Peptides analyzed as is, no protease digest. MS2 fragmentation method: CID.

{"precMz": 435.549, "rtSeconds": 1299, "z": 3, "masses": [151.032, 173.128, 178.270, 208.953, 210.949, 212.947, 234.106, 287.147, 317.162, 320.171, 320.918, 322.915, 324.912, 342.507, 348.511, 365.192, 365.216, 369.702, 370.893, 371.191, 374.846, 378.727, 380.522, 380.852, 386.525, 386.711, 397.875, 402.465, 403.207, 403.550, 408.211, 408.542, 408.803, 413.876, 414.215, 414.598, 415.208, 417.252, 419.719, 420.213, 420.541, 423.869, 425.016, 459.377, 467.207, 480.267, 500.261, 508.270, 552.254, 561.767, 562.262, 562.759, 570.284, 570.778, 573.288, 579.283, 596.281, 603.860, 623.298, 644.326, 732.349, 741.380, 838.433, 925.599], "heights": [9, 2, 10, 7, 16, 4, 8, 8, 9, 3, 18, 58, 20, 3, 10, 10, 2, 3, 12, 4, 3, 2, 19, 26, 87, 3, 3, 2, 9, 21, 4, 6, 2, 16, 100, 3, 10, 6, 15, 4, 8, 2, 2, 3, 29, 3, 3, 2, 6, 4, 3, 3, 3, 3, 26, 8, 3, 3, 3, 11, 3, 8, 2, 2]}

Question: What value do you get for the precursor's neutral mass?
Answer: With 1.00728 as the proton mass, (m/z − 1.00728) × 3 = 1303.625 Da.

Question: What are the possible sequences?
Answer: RYM[Oxidation]PPAHRNF
Conf.: 0.99
Could also be: none found

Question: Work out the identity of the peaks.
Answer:
* 234.11 = b3^2
* 287.15 = y4^2
* 320.17 = b2
* 371.19 = y6^2
* 403.21 = b3-CH4SO
* 414.22 = prec-CH4SO^3
* 419.72 = y7^2
* 467.21 = b3
* 500.26 = b4-CH4SO
* 561.77 = b9-NH3^2
* 570.28 = b9^2
* 573.29 = y4
* 644.33 = y5
* 732.35 = b6
* 741.38 = y6
* 838.43 = y7